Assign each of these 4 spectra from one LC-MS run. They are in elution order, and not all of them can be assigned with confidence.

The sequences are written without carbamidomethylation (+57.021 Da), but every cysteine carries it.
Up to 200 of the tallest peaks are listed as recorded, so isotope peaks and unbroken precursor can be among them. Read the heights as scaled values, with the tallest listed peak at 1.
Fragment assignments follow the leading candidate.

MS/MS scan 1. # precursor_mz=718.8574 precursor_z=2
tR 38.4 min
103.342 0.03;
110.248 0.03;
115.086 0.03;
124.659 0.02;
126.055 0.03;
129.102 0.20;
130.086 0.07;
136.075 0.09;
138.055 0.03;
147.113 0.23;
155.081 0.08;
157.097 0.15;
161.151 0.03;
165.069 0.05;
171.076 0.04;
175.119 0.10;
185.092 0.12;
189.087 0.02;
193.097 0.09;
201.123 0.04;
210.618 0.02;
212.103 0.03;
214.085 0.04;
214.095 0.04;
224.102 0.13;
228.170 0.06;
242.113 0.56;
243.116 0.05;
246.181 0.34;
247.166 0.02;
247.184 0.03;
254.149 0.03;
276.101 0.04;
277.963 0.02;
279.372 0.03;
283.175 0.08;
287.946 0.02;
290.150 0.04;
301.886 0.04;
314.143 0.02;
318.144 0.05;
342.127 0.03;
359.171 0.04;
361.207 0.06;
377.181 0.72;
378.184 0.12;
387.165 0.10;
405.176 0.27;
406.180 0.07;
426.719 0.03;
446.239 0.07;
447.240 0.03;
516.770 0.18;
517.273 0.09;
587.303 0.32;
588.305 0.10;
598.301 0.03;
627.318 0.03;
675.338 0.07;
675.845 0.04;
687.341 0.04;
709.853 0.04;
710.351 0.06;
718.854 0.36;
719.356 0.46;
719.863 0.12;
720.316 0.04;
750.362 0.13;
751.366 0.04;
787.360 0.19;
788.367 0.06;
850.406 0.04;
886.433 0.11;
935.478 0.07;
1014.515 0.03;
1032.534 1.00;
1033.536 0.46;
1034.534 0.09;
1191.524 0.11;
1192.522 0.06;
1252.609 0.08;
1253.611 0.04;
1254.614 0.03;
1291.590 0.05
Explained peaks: none made
Proposed peptides: no confident match

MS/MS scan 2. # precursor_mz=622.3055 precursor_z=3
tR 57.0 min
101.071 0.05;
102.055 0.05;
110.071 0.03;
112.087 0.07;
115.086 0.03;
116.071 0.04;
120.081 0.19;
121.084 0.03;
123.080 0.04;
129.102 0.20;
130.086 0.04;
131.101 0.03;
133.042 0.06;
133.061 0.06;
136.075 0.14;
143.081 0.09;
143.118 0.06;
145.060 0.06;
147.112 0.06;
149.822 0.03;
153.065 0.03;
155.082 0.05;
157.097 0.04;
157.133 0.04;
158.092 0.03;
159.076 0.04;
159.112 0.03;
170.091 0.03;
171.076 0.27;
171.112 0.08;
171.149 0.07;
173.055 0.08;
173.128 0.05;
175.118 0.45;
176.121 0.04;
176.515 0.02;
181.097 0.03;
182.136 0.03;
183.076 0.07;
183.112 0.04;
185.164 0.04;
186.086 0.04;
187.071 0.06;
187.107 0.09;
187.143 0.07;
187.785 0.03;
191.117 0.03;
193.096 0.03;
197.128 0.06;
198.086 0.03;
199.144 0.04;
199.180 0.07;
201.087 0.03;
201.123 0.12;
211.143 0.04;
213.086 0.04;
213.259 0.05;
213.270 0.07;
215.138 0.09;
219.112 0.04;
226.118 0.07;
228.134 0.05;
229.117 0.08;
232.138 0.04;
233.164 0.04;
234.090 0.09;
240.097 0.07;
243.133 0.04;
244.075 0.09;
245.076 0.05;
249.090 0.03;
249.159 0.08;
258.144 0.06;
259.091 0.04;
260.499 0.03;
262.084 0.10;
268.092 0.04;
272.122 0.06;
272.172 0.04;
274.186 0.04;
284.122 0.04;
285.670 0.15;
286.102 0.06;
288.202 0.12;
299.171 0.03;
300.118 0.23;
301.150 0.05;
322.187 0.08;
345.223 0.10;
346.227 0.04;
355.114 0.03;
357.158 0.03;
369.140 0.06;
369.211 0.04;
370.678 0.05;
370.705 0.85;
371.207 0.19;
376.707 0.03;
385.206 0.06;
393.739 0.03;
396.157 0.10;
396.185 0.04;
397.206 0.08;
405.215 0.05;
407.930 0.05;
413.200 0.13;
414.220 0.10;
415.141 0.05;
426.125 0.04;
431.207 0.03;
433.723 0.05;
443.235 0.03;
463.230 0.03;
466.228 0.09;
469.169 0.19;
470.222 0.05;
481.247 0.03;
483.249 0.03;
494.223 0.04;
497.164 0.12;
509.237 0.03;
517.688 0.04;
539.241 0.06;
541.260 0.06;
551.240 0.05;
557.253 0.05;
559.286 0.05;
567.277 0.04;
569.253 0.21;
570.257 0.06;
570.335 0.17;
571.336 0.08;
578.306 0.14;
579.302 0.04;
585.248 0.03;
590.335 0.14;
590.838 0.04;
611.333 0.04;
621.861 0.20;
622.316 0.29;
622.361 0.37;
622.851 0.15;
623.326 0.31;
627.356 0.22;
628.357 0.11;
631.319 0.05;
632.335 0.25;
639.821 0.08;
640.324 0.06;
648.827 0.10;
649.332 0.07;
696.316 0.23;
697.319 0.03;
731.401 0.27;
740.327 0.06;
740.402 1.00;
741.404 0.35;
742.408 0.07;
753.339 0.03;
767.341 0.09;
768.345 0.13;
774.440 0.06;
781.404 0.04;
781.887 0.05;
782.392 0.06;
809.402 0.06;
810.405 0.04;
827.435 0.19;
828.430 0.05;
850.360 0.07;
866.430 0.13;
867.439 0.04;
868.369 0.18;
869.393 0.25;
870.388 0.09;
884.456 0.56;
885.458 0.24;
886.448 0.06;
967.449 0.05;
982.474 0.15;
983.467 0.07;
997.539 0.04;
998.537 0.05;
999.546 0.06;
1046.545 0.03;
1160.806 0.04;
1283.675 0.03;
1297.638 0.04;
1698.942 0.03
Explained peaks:
175.118 → y1
288.202 → y2
345.223 → y3
570.335 → y5
285.670 → y5^2
627.356 → y6
740.402 → y7
370.705 → y7^2
827.435 → y8
414.220 → y8^2
884.456 → y9
997.539 → y10
648.827 → y13^2
173.055 → b2
286.102 → b3
569.253 → b6
868.369 → b9
158.092 → y1-NH3
405.215 → y8-H2O^2
433.723 → y9-H2O^2
639.821 → y13-H2O^2
781.404 → y16-H2O^2
781.887 → y16-NH3^2
866.430 → y18-H2O^2
268.092 → b3-H2O
551.240 → b6-H2O
850.360 → b9-H2O
145.060 → a2
541.260 → a6
143.081 → int GP(+15.99)-CO
143.118 → int GL-CO
155.082 → int GP
159.076 → int GE-CO
171.076 → int GP(+15.99)
171.112 → int GL
183.076 → int SP(+15.99)-H2O
186.086 → int QG
187.071 → int GE
201.087 → int SP(+15.99)
215.138 → int EI-CO
226.118 → int PQ
243.133 → int EI
258.144 → int IGS
284.122 → int GP(+15.99)P(+15.99)
299.171 → int QGI
300.118 → int P(+15.99)GE
396.185 → int P(+15.99)GPQ
397.206 → int P(+15.99)P(+15.99)GL
413.200 → int LP(+15.99)GE
470.222 → int P(+15.99)GEIG
557.253 → int P(+15.99)GEIGS
567.277 → int P(+15.99)P(+15.99)GLP(+15.99)G
101.071 → imm Q
102.055 → imm E
112.087 → imm R-NH3
176.121 → y1 isotope
346.227 → y3 isotope
371.207 → y7^2 isotope
570.257 → b6 isotope
571.336 → y5 isotope
628.357 → y6 isotope
640.324 → y13-H2O^2 isotope
649.332 → y13^2 isotope
741.404 → y7 isotope
742.408 → y7 2nd isotope
782.392 → y16-NH3^2 isotope
885.458 → y9 isotope
Proposed peptides:
  DGP(+15.99)P(+15.99)GLP(+15.99)GEIGSP(+15.99)GPQGIR (75%)

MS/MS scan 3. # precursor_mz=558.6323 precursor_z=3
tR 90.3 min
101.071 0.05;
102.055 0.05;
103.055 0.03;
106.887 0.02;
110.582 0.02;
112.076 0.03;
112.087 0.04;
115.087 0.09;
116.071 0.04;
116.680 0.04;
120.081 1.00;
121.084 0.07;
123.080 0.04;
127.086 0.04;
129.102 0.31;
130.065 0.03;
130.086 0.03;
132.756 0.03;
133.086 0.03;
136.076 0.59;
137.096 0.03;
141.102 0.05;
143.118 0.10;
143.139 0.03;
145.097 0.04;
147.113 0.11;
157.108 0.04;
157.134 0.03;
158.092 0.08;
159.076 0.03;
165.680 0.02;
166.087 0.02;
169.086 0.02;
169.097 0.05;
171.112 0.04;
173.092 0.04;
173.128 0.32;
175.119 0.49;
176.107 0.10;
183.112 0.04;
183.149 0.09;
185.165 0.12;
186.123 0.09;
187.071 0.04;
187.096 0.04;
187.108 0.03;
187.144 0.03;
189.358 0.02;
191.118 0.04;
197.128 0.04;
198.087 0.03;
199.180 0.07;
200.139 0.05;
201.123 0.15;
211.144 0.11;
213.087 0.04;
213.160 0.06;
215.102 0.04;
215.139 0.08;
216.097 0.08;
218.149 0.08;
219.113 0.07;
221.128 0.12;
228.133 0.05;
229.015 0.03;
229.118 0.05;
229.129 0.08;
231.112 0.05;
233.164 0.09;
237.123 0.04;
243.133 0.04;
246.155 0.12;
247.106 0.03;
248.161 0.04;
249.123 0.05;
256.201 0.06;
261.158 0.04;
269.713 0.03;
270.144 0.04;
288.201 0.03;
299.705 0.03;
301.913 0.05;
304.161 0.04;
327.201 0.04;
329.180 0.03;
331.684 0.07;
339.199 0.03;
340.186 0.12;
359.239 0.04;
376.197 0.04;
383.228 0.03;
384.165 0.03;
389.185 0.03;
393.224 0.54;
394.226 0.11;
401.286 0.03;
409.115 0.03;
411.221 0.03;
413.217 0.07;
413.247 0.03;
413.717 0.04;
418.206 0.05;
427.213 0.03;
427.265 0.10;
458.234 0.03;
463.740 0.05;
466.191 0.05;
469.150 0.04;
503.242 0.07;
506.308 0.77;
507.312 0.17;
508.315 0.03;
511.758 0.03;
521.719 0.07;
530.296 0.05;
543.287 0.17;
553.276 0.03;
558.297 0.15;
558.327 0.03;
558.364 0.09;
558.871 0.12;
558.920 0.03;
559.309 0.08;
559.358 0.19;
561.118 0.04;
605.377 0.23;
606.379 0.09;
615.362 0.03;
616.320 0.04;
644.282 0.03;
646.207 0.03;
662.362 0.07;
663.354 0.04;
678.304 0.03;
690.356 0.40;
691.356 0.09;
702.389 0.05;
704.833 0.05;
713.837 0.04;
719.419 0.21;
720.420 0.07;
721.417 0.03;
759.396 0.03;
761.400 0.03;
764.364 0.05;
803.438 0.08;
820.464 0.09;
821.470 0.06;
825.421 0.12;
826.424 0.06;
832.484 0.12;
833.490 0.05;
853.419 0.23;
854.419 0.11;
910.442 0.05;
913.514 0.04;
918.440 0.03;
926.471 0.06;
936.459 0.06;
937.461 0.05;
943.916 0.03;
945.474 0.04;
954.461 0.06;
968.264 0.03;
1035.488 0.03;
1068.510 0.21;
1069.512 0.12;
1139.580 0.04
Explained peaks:
175.119 → y1
246.155 → y2
393.224 → y3
506.308 → y4
605.377 → y5
719.419 → y6
820.464 → y7
201.123 → b2
543.287 → b5
690.356 → b6
853.419 → b7
427.213 → b7^2
954.461 → b8
1068.510 → b9
157.108 → y1-H2O
158.092 → y1-NH3
229.129 → y2-NH3
376.197 → y3-NH3
702.389 → y6-NH3
803.438 → y7-NH3
183.112 → b2-H2O
418.206 → b7-H2O^2
936.459 → b8-H2O
173.128 → a2
662.362 → a6
825.421 → a7
926.471 → a8
558.297 → precursor^3
159.076 → int GE-CO
185.165 → int VL-CO
187.071 → int GE
191.118 → int FA-CO
198.087 → int TN-H2O
213.160 → int VL
216.097 → int TN
219.113 → int FA
233.164 → int LF-CO
261.158 → int LF
327.201 → int NVL
102.055 → imm E
112.087 → imm R-NH3
120.081 → imm F
136.076 → imm Y
121.084 → imm F isotope
394.226 → y3 isotope
507.312 → y4 isotope
508.315 → y4 2nd isotope
606.379 → y5 isotope
691.356 → b6 isotope
720.420 → y6 isotope
721.417 → y6 2nd isotope
821.470 → y7 isotope
826.424 → a7 isotope
854.419 → b7 isotope
937.461 → b8-H2O isotope
1069.512 → b9 isotope
Proposed peptides:
  SLRGEFYTNVLFAR as its M+1 isotope (50%)
  SIRGEFYTNVLFAR as its M+1 isotope (50%)
The I/L forms fit the peaks equally well.

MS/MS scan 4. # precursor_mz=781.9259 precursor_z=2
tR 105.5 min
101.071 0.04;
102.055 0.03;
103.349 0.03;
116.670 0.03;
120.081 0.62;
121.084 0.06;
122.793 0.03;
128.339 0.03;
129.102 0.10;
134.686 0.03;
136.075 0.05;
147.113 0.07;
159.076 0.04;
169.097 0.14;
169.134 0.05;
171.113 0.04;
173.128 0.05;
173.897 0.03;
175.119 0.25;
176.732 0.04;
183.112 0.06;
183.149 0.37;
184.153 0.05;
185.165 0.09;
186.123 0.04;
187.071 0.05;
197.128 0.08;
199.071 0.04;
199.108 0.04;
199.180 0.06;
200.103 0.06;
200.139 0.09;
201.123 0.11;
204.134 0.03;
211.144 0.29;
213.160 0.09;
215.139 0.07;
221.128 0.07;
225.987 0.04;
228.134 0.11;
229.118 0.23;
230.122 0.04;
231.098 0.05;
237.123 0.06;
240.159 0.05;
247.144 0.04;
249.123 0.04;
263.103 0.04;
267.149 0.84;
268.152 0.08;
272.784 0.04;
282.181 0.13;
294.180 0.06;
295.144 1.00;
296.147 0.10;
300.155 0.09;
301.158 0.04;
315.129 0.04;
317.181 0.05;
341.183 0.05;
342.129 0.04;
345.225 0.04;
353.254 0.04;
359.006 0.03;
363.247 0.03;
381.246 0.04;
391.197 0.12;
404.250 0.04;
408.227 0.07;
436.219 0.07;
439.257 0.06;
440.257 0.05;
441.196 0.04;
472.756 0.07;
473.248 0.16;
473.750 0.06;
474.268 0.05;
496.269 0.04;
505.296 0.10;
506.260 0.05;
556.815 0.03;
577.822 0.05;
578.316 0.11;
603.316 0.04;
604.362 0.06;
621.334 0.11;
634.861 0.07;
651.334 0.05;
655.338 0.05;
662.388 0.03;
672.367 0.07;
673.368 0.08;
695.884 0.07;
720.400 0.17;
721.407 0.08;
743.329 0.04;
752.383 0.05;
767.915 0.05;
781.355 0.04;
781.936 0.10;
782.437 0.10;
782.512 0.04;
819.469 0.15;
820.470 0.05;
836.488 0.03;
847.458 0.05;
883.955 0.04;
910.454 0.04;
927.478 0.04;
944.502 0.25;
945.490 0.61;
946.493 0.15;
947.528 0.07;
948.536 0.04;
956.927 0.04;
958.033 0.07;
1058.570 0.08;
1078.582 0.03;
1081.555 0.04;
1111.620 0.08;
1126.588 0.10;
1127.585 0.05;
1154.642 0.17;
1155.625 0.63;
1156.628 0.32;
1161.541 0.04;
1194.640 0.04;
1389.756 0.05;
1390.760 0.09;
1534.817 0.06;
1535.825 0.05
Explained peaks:
147.113 → y1
204.134 → y2
404.250 → y4
505.296 → y5
604.362 → y6
945.490 → y9
473.248 → y9^2
1155.625 → y11
578.316 → y11^2
634.861 → y12^2
295.144 → b2
408.227 → b3
129.102 → y1-H2O
186.123 → y2-H2O
927.478 → y9-H2O
267.149 → a2
173.128 → int VT-CO
183.112 → int VT-H2O
183.149 → int IP-CO
197.128 → int TL-H2O
201.123 → int VT
211.144 → int IP
215.139 → int TL
229.118 → int Q(+0.98)V
342.129 → int PDQ(+0.98)
441.196 → int PDQ(+0.98)V
651.334 → int PLPDQ(+0.98)V
120.081 → imm F
121.084 → imm F isotope
184.153 → int IP-CO isotope
230.122 → int Q(+0.98)V isotope
268.152 → a2 isotope
296.147 → b2 isotope
473.750 → y9^2 isotope
946.493 → y9 isotope
1156.628 → y11 isotope
Proposed peptides:
  FFIPLPDQ(+0.98)VTLSGK (85%)

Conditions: The specimen is from Stylophora pistillata. Sample conditions: material: skeleton (cleaned skeletal powder); treatment: BS3 cross-linking; extract: EDTA-insoluble skeletal organic matrix. The peptides result from digestion with trypsin. Acquisition instrument: Q Exactive HF.